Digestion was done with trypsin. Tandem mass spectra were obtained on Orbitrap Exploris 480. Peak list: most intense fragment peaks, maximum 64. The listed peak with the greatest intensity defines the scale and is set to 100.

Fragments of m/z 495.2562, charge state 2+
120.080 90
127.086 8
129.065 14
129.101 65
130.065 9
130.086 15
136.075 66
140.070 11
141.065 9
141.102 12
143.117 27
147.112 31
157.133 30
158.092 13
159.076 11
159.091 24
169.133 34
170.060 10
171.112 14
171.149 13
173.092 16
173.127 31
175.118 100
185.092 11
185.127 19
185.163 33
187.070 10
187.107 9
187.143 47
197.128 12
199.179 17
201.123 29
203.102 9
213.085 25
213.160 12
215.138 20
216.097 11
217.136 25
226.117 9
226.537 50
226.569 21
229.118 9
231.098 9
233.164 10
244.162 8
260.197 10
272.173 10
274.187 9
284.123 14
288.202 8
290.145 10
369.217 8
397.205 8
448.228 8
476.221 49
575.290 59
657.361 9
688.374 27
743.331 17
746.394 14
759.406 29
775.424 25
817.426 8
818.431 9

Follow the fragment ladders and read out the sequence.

The precursor's neutral mass is 988.498 Da, given m/z 495.2562 and charge 2+.

In the y series, reading runs from the C-terminus and begins at water plus a proton (19.018):
y1 175.118: +156.100 = R
y2 290.145: +115.027 = D
y3 476.221: +186.076 = W
y4 575.290: +99.069 = V
y5 688.374: +113.084 = L/I
y6 759.406: +71.032 = A
Subtract the last y ion from the whole peptide (MH+): 230.10 = perhaps E + T, or M + V (order unknown)

Reading, N- to C-terminus: (230.10 Da)ALVWDR (unresolved stretches are given as masses). Any L could be I.

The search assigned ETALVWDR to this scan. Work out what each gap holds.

- ET: calculated 230.090, observed 230.10
The whole peptide comes to 988.498 Da, against 988.498 measured.

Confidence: high
Annotation:
  158.092 y1-17
  159.091 Imm-W
  175.118 y1
  203.102 a2
  213.085 b2-18
  231.098 b2
  284.123 b3-18
  290.145 y2
  397.205 b4-18
  476.221 y3
  575.290 y4
  688.374 y5
  759.406 y6